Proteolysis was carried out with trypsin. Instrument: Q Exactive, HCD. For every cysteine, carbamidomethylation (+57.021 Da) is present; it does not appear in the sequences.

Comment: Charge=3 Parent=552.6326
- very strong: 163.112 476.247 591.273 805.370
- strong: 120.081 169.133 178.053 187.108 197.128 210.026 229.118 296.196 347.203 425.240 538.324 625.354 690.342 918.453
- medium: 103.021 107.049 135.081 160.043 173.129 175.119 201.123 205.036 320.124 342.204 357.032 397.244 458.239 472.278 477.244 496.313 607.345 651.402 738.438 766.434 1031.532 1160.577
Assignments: {"y1 +R": 175.12, "y3 +AT": 347.20, "y4 +E": 476.25, "y5 +D": 591.27, "y6 +V": 690.34, "y7 +D": 805.37, "y8 +L": 918.45, "y9 +I": 1031.53, "y10 +E": 1160.58, "b2 +LS": 201.12, "b4 +PV": 397.24, "b5 +V": 496.31, "b6 +E": 625.35, "b7 +I": 738.44, "y4-H2O": 458.24, "b6-H2O": 607.35, "a2": 173.13, "int PV-CO": 169.13, "int PV": 197.13, "int VE": 229.12, "int PVV": 296.20, "int VEI": 342.20, "int PVVE": 425.24, "int PVVEI": 538.32, "int PVVEIL": 651.40}
Assignment: LSPVVEILDVDEATR (confident, 99%)
Monoisotopic mass: 1654.8778 Da; Precursor mass error: -1.1 ppm; Matched intensity: 70%; Precursor neutral mass: 1654.876 Da; Residues whose order the peaks leave open: L1-S2, P3-V4, A13-T14